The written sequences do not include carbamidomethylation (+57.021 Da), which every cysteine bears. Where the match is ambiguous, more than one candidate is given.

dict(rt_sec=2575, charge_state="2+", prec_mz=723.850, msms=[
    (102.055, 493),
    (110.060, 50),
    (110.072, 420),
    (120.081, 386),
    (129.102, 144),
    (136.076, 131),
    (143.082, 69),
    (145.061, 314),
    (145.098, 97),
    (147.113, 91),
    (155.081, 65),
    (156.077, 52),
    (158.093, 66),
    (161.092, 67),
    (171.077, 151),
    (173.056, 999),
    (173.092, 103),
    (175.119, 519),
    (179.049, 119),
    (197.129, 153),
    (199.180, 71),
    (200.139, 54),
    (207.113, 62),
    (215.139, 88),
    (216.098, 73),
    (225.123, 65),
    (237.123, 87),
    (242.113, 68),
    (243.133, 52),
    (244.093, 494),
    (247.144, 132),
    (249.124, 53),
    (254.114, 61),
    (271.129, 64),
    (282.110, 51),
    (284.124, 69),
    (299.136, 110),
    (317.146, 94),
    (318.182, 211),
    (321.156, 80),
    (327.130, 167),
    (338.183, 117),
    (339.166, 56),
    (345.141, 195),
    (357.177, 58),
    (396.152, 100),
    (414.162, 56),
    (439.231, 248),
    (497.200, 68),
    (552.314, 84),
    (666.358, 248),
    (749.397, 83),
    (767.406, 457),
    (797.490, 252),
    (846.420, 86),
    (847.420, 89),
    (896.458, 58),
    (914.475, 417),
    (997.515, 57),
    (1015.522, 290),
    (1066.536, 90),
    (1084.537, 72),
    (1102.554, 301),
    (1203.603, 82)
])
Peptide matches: {"[+43.0058]-EATSTFTNITYR": "99%"}
Explained intensity: 70%
Cleavages seen: 11 of 11
Organism: Homo sapiens
Observed mass: 1445.685 Da
Order taken from the database: none
Peak assignments:
175.119: y1
338.183: y2
439.231: y3
552.314: y4
666.358: y5
767.406: y6
914.475: y7
1015.522: y8
1102.554: y9
1203.603: y10
173.056: b1
244.093: b2
345.141: b3
158.093: y1-NH3
321.156: y2-NH3
749.397: y6-H2O
896.458: y7-H2O
997.515: y8-H2O
1084.537: y9-H2O
327.130: b3-H2O
414.162: b4-H2O
145.061: a1
216.098: a2
317.146: a3
145.098: internal AT-CO
155.081: internal AT-H2O
173.092: internal AT
197.129: internal IT-H2O
215.139: internal IT
249.124: internal TF
102.055: E immonium
120.081: F immonium
136.076: Y immonium

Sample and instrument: Sample origin: Homo sapiens. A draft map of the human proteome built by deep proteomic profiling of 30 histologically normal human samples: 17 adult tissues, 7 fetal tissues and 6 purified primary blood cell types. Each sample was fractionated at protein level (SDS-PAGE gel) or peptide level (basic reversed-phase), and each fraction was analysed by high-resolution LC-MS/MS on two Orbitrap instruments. The sample: clinical group: histologically normal; time: adult; material: platelets; extract: basic reversed-phase peptide fractionation; method: basic reversed-phase fractionation, LTQ Orbitrap Velos; fraction: 04. Protease for the digest: trypsin. Fragment ions were generated by HCD.